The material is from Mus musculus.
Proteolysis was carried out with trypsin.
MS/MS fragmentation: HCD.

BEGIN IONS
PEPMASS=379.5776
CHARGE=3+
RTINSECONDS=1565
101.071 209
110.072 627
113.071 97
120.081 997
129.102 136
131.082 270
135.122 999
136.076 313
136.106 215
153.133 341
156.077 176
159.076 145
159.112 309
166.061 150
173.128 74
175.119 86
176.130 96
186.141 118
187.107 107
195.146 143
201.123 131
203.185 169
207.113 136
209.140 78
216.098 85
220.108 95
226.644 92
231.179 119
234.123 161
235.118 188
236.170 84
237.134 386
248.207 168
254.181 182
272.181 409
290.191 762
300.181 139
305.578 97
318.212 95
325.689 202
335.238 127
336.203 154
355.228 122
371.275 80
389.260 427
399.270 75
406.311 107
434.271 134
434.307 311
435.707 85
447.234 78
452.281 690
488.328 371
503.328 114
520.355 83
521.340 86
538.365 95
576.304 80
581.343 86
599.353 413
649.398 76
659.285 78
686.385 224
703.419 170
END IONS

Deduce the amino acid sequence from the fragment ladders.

Precursor record: m/z 379.5776 | charge 3+ | neutral mass 1135.711 Da.

From a start of water plus a proton (19.018), the y ions read from the C-terminal end:
y1 153.133: +134.115 = K(+6.02)
y2 290.191: +137.058 = H
y3 389.260: +99.069 = V
y4 488.328: +99.068 = V
y6 703.419: +215.091 = perhaps N + T, or Q + S (order unknown)
The last y ion falls 433.30 short of MH+, which corresponds to an unassigned stretch

Reading the b ions from the N-terminus, with a proton (1.007) as the start:
b 248.207: +247.200 = an unassigned stretch
b 335.238: +87.031 = S
b 434.307: +99.069 = V
b 521.340: +87.033 = S
b 649.398: +128.058 = Q

That gives (247.200 Da)SVSQVVHK[Label:13C(6)]; these steps do not settle the rest.

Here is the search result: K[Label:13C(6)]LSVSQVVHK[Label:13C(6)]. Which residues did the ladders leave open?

247.200: K[Label:13C(6)]L, 247.199 by calculation
Total: 1135.712 Da calculated, 1135.711 Da from the precursor.

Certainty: near certain
Assignments:
ion	m/z
y(1)-H2O+	135.122
y(2)+	290.191
Imm-H	110.072
y(3)+	389.260
y(2)-H2O+	272.181
y(4)+	488.328
y(1)+	153.133
b(4)+	434.307
y(1)-NH3+	136.106
Imm-Q	101.071
y(6)+	703.419
b(2)+	248.207
internal VVH	336.203
y(5)-NH3++	300.181
b(3)+	335.238
b(2)-NH3+	231.179
b(5)-H2O+	503.328
a(4)+	406.311
b(3)-NH3+	318.212
b(5)+	521.340
b(6)+	649.398